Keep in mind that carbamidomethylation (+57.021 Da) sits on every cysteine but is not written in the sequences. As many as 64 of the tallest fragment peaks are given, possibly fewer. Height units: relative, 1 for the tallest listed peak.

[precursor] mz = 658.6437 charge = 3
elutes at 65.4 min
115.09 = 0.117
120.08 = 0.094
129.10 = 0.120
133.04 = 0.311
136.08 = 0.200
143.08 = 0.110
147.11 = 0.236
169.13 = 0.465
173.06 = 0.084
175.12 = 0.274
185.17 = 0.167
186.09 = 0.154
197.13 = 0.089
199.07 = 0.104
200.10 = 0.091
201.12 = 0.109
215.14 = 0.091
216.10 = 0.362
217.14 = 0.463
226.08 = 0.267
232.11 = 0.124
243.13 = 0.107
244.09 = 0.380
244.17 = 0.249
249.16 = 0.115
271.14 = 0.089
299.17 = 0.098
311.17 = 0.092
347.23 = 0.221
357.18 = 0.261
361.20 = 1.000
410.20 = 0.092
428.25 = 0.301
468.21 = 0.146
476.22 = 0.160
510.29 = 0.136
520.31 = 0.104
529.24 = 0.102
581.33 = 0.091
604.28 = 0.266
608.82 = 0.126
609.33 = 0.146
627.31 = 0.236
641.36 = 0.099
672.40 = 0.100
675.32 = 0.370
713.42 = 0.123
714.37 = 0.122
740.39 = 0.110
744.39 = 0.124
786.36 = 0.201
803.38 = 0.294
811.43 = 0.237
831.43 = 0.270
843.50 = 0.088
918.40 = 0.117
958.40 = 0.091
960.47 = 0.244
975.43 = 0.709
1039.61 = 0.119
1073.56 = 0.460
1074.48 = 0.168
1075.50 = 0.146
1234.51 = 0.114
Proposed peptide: AAQGGLELCVGDQAQDWR
Confidence: 0.99
PTMs: only the fixed ones
Theoretical neutral mass: 1972.9061 Da
From protein: Actin-related protein T3 (ACTRT3, Q9BYD9)
Protein positions: 44-61
Protein's organism: Homo sapiens
Precursor neutral mass: 1972.909 Da
Ion assignments: 175.12 -> y1, 361.20 -> y2, 476.22 -> y3, 604.28 -> y4, 675.32 -> y5, 803.38 -> y6, 918.40 -> y7, 975.43 -> y8, 143.08 -> b2, 271.14 -> b3, 627.31 -> b7, 740.39 -> b8, 786.36 -> y6-NH3, 958.40 -> y8-NH3, 529.24 -> y9-NH3 2+, 115.09 -> a2, 357.18 -> int. GGLE, 133.04 -> immonium C(cam)

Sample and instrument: Species: Homo sapiens. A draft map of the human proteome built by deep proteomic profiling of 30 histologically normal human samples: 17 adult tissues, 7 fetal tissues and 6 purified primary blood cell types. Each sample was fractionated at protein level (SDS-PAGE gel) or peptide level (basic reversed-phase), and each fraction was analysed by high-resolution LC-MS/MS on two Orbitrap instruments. The sample: clinical group: histologically normal; time: adult; material: testis; extract: basic reversed-phase peptide fractionation; method: basic reversed-phase fractionation, LTQ Orbitrap Elite; fraction: 05. The sample was digested using trypsin. How were the ions fragmented? By HCD.